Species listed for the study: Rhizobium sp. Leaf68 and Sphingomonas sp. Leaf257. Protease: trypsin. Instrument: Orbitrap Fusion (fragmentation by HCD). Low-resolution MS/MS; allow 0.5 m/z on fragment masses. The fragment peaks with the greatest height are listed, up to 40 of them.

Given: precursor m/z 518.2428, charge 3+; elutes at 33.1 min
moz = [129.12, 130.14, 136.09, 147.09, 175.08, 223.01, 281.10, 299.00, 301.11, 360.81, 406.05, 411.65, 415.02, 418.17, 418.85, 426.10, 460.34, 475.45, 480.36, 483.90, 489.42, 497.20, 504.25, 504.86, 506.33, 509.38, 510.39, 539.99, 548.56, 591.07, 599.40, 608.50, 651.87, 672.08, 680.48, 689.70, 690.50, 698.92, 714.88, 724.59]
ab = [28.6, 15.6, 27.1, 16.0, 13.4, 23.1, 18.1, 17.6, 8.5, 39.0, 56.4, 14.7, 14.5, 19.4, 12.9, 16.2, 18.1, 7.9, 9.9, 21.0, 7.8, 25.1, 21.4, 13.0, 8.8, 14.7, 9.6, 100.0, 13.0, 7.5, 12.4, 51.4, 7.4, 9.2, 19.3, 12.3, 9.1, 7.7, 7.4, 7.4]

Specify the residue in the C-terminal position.
R (arginine).

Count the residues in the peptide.
13 residues.

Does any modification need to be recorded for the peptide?
Nope.

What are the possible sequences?
SSYHAGDDFERLR
P(correct): 0.99

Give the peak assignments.
360.81,y5^2
418.17,y6^2
504.25,y8^2
539.99,y9^2
608.50,y10^2
406.05,y10^3
489.42,y12^3
724.59,y12-H2O^2
147.09,a2
175.08,y1 or b2
460.34,y11^3 or b12^3
689.70,y11^2 or b12^2
136.09,Imm-Y

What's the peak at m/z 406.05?
m/z 406.05 is assigned as y10^3, that is, the last 10 residues (HAGDDFERLR), charge 3+.

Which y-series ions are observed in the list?
y5, y6, y8, y9, y10 and y12.

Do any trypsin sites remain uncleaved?
1 in total, after R11.